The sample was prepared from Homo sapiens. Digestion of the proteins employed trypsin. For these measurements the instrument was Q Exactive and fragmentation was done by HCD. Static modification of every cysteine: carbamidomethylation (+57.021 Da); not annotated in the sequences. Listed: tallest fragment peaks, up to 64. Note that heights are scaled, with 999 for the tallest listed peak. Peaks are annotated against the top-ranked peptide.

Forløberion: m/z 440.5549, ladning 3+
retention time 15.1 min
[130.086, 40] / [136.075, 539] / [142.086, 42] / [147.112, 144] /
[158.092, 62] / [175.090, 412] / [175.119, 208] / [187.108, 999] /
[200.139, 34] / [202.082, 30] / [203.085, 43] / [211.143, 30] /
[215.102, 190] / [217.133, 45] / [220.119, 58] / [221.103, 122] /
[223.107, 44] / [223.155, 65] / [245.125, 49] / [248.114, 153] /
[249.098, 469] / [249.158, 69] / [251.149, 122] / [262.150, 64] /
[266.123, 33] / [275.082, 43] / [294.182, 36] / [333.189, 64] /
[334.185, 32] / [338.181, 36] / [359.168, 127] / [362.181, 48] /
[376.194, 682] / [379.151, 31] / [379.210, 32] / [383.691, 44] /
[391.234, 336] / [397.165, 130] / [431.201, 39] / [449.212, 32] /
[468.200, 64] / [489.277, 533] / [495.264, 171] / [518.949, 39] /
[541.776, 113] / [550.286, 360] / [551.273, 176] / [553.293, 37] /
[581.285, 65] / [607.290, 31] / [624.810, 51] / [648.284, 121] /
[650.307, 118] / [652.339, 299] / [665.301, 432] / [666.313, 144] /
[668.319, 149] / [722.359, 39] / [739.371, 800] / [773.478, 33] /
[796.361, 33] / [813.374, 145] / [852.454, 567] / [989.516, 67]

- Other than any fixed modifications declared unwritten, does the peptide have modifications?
  None.

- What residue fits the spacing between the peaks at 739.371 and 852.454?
  The gap amounts to 113.083; the matching residue is leucine or isoleucine (L/I) at residue mass 113.084.

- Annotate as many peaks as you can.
  136.075: imm. Y, 158.092: y1-NH3, 175.090: a2, 175.119: y1, 202.082: internal NS, 203.085: b2, 223.155: internal HI-CO, 245.125: y2-NH3, 251.149: internal HI, 262.150: y2, 266.123: internal QH, 338.181: internal HIS, 359.168: y3-NH3, 376.194: y3, 379.210: internal QHI, 397.165: internal MQH, 468.200: b4, 489.277: y4, 495.264: y8^2+, 550.286: y9-H2O^2+, 553.293: a5, 581.285: b5, 624.810: y10^2+, 650.307: b6-H2O, 652.339: y5, 668.319: b6, 739.371: y6, 813.374: b7-H2O, 852.454: y7, 989.516: y8

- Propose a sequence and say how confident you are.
  AMQHISYLNSR (confidence 99%)